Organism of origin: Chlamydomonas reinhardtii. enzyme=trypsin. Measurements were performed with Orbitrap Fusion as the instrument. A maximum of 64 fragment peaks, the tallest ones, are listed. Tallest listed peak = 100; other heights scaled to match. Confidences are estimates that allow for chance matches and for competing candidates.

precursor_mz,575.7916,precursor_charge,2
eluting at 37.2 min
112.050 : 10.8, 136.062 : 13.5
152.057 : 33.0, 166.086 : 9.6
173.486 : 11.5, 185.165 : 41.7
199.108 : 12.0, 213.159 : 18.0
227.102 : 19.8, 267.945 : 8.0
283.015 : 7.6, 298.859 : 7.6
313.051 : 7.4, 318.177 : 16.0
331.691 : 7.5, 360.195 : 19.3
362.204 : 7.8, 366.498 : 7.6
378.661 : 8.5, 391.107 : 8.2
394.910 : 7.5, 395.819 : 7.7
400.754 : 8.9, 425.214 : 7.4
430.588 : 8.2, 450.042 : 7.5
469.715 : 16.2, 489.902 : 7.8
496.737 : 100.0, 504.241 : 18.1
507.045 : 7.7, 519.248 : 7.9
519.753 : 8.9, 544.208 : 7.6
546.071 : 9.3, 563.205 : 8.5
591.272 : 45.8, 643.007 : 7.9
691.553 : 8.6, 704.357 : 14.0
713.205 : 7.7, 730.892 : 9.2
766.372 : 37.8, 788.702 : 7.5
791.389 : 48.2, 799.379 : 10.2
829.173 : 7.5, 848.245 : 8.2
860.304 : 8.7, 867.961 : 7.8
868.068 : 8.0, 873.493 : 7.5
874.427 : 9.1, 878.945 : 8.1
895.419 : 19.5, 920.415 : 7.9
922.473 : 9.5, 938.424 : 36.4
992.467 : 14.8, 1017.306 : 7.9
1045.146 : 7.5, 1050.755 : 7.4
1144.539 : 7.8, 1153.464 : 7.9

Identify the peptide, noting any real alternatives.
LVM[+15.9949]SISADGNK
Match probability: 99%

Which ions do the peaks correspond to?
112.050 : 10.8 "none", 136.062 : 13.5 "none"
152.057 : 33.0 "none", 166.086 : 9.6 "none"
173.486 : 11.5 "none", 185.165 : 41.7 "a2"
199.108 : 12.0 "none", 213.159 : 18.0 "b2"
227.102 : 19.8 "none", 267.945 : 8.0 "none"
283.015 : 7.6 "none", 298.859 : 7.6 "none"
313.051 : 7.4 "none", 318.177 : 16.0 "y3"
331.691 : 7.5 "none", 360.195 : 19.3 "b3"
362.204 : 7.8 "none", 366.498 : 7.6 "none"
378.661 : 8.5 "none", 391.107 : 8.2 "none"
394.910 : 7.5 "none", 395.819 : 7.7 "none"
400.754 : 8.9 "none", 425.214 : 7.4 "none"
430.588 : 8.2 "none", 450.042 : 7.5 "none"
469.715 : 16.2 "y9(2+)", 489.902 : 7.8 "none"
496.737 : 100.0 "none", 504.241 : 18.1 "y5"
507.045 : 7.7 "none", 519.248 : 7.9 "y10(2+)"
519.753 : 8.9 "y10(2+)+i", 544.208 : 7.6 "none"
546.071 : 9.3 "none", 563.205 : 8.5 "none"
591.272 : 45.8 "y6", 643.007 : 7.9 "none"
691.553 : 8.6 "none", 704.357 : 14.0 "y7"
713.205 : 7.7 "none", 730.892 : 9.2 "none"
766.372 : 37.8 "none", 788.702 : 7.5 "none"
791.389 : 48.2 "y8", 799.379 : 10.2 "none"
829.173 : 7.5 "none", 848.245 : 8.2 "none"
860.304 : 8.7 "none", 867.961 : 7.8 "none"
868.068 : 8.0 "none", 873.493 : 7.5 "none"
874.427 : 9.1 "y9-CH4SO", 878.945 : 8.1 "none"
895.419 : 19.5 "none", 920.415 : 7.9 "y9-H2O"
922.473 : 9.5 "none", 938.424 : 36.4 "y9"
992.467 : 14.8 "none", 1017.306 : 7.9 "none"
1045.146 : 7.5 "none", 1050.755 : 7.4 "none"
1144.539 : 7.8 "none", 1153.464 : 7.9 "none"

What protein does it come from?
methionine--tRNA ligase (CHLRE_02g087950v5, A0A2K3E124), residues 645 to 655.

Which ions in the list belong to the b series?
b2 and b3.

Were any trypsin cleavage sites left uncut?
Zero.

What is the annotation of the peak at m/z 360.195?
m/z 360.195 is b3: the first 3 residues (LVM), charge 1+.